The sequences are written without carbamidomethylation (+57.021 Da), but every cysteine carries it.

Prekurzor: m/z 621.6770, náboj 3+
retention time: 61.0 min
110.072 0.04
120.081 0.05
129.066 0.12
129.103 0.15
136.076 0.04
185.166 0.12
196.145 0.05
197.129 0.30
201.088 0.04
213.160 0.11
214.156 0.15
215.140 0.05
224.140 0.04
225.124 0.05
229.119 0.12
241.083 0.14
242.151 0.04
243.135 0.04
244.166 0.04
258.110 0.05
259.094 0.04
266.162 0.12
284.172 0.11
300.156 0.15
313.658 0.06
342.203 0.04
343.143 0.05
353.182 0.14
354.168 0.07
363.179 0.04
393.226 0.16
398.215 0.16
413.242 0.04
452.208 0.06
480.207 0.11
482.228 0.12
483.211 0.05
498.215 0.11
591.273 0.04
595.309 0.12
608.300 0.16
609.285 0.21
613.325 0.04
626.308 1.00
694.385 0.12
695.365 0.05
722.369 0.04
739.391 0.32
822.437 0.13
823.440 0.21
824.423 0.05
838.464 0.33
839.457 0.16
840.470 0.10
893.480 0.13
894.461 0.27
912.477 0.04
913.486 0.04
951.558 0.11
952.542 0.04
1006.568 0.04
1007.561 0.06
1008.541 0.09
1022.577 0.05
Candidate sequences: {"QIQ[Deamidated]ELVEAIVLPMNHK": "90%", "QIQELVEAIVLPMNHK as its M+1 isotope": "10%"}
Mods: deamidation on Q3 | Elemental formula: C83H139N21O25S | Monoisotopic mass: 1861.9972 Da | Precursor error: +6.4 ppm | Share of listed intensity explained: 69% | Bond coverage: 9 of 15 | Neutral mass: 1862.009 Da | Stretches of unproven order: Q1-I2, Q3-L5, V6-E7, P12-M13, H15-K16
Peak labels (best match): imm(H) (110.07), y1-H2O (129.10), int LV-CO (185.17), int EA (201.09), int LV (213.16), a2 (214.16), int IQ[Deamidated]-CO (215.14), b2-H2O (224.14), b2-NH3 (225.12), int VE (229.12), int Q[Deamidated]E-H2O (241.08), b2 (242.15), int IQ[Deamidated] (243.14), int Q[Deamidated]E (259.09), y2-H2O (266.16), y2 (284.17), int VEA (300.16), y5²⁺ (313.66), int ELV (342.20), int PMN (343.14), b3-H2O (353.18), b3-NH3 (354.17), y3 (398.22), int LVEA (413.24), b4-H2O (482.23), b4-NH3 (483.21), b5-H2O (595.31), y5-NH3 (609.29), b5 (613.33), y5 (626.31), b6-H2O (694.39), b6-NH3 (695.37), y6-NH3 (722.37), y6 (739.39), y7 (838.46), b8-H2O (894.46), b8 (912.48), b8 isotope (913.49), y8 (951.56), b9-NH3 (1008.54), y9 (1022.58)

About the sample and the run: Source organism: Homo sapiens. The proteins underwent trypsin digestion. Fragmentation method: HCD.